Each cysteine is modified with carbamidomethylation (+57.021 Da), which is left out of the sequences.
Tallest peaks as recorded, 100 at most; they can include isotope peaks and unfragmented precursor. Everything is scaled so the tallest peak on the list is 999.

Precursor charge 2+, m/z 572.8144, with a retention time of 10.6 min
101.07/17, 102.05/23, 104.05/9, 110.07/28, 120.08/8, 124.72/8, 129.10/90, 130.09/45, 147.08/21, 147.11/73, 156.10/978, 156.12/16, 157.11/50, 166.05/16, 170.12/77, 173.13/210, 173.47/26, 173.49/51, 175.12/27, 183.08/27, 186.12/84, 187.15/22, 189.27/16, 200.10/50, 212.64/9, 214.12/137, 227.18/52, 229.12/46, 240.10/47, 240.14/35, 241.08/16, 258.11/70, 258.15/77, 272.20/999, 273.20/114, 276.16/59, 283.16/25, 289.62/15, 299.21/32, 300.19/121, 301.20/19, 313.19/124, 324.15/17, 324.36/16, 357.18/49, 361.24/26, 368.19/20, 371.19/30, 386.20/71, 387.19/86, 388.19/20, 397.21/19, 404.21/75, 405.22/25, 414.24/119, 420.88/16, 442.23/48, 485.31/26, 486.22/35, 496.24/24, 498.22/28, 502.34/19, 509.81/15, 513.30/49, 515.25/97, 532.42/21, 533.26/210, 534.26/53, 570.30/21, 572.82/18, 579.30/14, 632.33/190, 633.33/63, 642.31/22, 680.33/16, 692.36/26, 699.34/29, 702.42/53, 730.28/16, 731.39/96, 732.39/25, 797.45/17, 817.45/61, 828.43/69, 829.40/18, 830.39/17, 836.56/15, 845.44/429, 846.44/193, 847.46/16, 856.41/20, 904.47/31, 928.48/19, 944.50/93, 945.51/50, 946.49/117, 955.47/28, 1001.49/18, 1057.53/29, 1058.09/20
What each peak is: y1 = 147.11, y2 = 276.16, y3 = 404.21, y4 = 533.26, y5 = 632.33, y6 = 731.39, y7 = 845.44, y8 = 944.50, b2 = 300.19, b3 = 414.24, b4 = 513.30, y1-H2O = 129.10, y1-NH3 = 130.09, y2-H2O = 258.15, y3-H2O = 386.20, y3-NH3 = 387.19, y4-H2O = 515.25, b2-NH3 = 283.16, b3-NH3 = 397.21, a1 = 173.13, a2 = 272.20, a4 = 485.31, VN-CO internal = 186.12, VN internal = 214.12, VE internal = 229.12, EQ-H2O internal = 240.10, EQ internal = 258.11, VNV internal = 313.19, VEQ internal = 357.18, VEQE internal = 486.22, imm(Q) = 101.07, imm(E) = 102.05, a2 iso1 = 273.20, b2 iso1 = 301.20, y3-NH3 iso1 = 388.19, y3 iso1 = 405.22, y4 iso1 = 534.26, y5 iso1 = 633.33, y6 iso1 = 732.39, y7 iso1 = 846.44, y8 iso1 = 945.51
Candidates, best first:
1) K[+72.0211]VNVVEQEK, probability 0.75

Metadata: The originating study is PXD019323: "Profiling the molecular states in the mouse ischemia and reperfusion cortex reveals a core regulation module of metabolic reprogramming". This sample is of Mus musculus origin. Cleavage enzyme: trypsin. Spectra from Q Exactive Plus, fragmentation method HCD.